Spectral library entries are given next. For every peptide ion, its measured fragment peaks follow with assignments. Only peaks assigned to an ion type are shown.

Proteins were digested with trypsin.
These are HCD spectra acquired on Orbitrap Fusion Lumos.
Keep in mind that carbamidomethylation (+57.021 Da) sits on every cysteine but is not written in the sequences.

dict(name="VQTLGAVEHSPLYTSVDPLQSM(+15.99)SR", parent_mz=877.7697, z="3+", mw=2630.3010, ions=[(175.118,5,"y1"),(183.148,13,"internal PL-CO"),(187.143,4,"internal TL-CO"),(211.106,11,"b2-NH3"),(211.143,7,"internal PL"),(215.138,4,"internal TL"),(228.133,32,"b2"),(230.113,3,"internal QT"),(262.150,3,"y2"),(302.134,3,"internal SVD"),(311.170,12,"b3-H2O"),(329.180,17,"b3"),(339.201,3,"internal PLQ"),(385.708,3,"y7-CH4SO++"),(403.180,3,"internal TSVD"),(417.708,20,"y7++"),(424.253,6,"b4-H2O"),(432.218,4,"y4-CH4SO"),(453.207,5,"internal VEHS"),(454.228,3,"internal DPLQ"),(496.216,13,"y4"),(560.278,5,"y5-CH4SO"),(624.274,16,"y5"),(673.361,4,"y6-CH4SO"),(737.357,8,"y6"),(770.411,73,"y7-CH4SO"),(783.401,3,"b15-H2O++"),(783.898,4,"b15-H2O++ M+1"),(817.383,3,"y7-NH3"),(834.409,100,"y7"),(885.437,33,"y8-CH4SO"),(935.490,4,"b9"),(949.435,48,"y8"),(984.503,8,"y9-CH4SO"),(1004.510,4,"b19++"),(1022.520,12,"b10"),(1048.504,14,"y9"),(1063.522,3,"y20-CH4SO++"),(1071.535,11,"y10-CH4SO"),(1095.519,6,"y20++"),(1135.535,19,"y10"),(1170.593,5,"y22-CH4SO++"),(1171.088,9,"y22-CH4SO++ M+1"),(1172.583,13,"y11-CH4SO"),(1193.582,5,"y22-H2O++"),(1202.584,12,"y22++"),(1232.655,22,"b12"),(1236.580,16,"y11"),(1335.645,4,"y12-CH4SO"),(1395.715,9,"b13"),(1399.647,6,"y12"),(1545.781,12,"y14-CH4SO"),(1609.780,11,"y14"),(1610.782,12,"y14 M+1"),(1632.823,4,"y15-CH4SO"),(1633.818,4,"y15-CH4SO M+1"),(1797.888,7,"b17")])
Confidence: 99%

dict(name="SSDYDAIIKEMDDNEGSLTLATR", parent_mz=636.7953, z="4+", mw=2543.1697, ions=[(175.070,11,"b2"),(175.118,10,"y1"),(187.143,7,"internal LT-CO"),(215.138,9,"internal LT"),(251.100,16,"internal DY-CO"),(272.085,14,"b3-H2O"),(276.165,11,"y2"),(279.096,12,"internal DY"),(290.096,14,"b3"),(330.173,6,"y3-NH3"),(347.201,42,"y3"),(350.133,7,"internal YDA"),(394.123,13,"internal DYD"),(460.285,44,"y4"),(465.160,7,"internal DYDA"),(481.152,7,"internal SDYD"),(561.332,100,"y5"),(568.185,7,"b5"),(621.209,9,"b6-H2O"),(639.223,10,"b6"),(674.415,31,"y6"),(743.435,10,"y7-H2O"),(761.447,24,"y7"),(800.455,15,"y8-H2O"),(818.467,38,"y8"),(1483.614,8,"b13")])
Confidence: 99%

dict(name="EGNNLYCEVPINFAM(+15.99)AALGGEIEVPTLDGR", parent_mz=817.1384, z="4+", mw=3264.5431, ions=[(232.139,14,"y2"),(290.116,3,"internal AM(+15.99)A"),(300.154,8,"internal GEI"),(325.185,9,"internal PIN"),(329.678,17,"y6++"),(347.166,3,"y3"),(357.175,3,"internal LGGE"),(460.250,4,"y4"),(472.253,3,"internal PINF"),(510.228,8,"b5-H2O"),(511.215,3,"b5-NH3"),(528.239,5,"b5"),(561.297,9,"y5"),(640.338,3,"y6-H2O"),(658.348,100,"y6"),(673.292,5,"b6-H2O"),(690.325,5,"internal PINFAM(+15.99)"),(691.304,7,"b6"),(757.416,18,"y7"),(868.443,3,"y8-H2O"),(886.457,25,"y8"),(963.348,5,"b8-NH3"),(980.371,8,"b8"),(999.540,6,"y9"),(1062.416,12,"b9-NH3"),(1079.440,20,"b9"),(1242.624,9,"y12"),(1289.576,3,"b11"),(1355.703,4,"y13"),(1403.617,3,"b12")])
Confidence: 99%

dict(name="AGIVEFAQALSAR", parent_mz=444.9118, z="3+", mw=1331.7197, ions=[(120.080,32,"immonium F"),(129.065,6,"b2"),(158.091,15,"y1-NH3"),(175.118,19,"y1"),(223.638,7,"y4++"),(229.128,10,"y2-NH3"),(242.148,19,"b3"),(314.180,9,"y6-H2O++"),(316.159,10,"y3-NH3"),(333.186,64,"y3"),(341.217,9,"b4"),(470.261,18,"b5"),(517.306,100,"y5"),(628.338,37,"y6-NH3"),(645.362,39,"y6"),(716.399,26,"y7"),(863.470,21,"y8"),(992.510,10,"y9")])
Confidence: 99%

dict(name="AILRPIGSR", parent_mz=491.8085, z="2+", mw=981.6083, ions=[(112.086,4,"immonium R-NH3"),(157.108,2,"y1-H2O"),(157.133,49,"a2"),(158.092,7,"y1-NH3"),(175.118,23,"y1"),(183.148,3,"internal PI-CO"),(185.128,24,"b2"),(199.180,2,"internal IL-CO"),(211.143,2,"internal PI"),(227.175,2,"internal IL"),(245.123,4,"y2-NH3"),(262.150,2,"y2"),(265.157,7,"y5++"),(268.164,1,"internal PIG"),(270.191,2,"internal LR"),(298.211,4,"b3"),(302.145,6,"y3-NH3"),(319.171,5,"y3"),(334.694,4,"y6-NH3++"),(343.207,3,"y6++"),(391.236,8,"y7-NH3++"),(399.749,8,"y7++"),(426.317,4,"a4"),(432.255,3,"y4"),(437.285,2,"b4-NH3"),(447.777,2,"y8-NH3++"),(454.312,23,"b4"),(456.291,2,"y8++"),(482.804,27,"precursor-H2O++"),(511.296,6,"y5-H2O"),(512.281,8,"y5-NH3"),(529.307,100,"y5"),(636.452,7,"a6"),(664.447,9,"b6"),(668.380,28,"y6-NH3"),(685.407,1,"y6"),(721.468,8,"b7"),(780.504,13,"a8"),(781.464,74,"y7-NH3"),(790.488,4,"b8-H2O"),(798.489,2,"y7"),(808.499,16,"b8"),(894.547,4,"y8-NH3")])
Confidence: 99%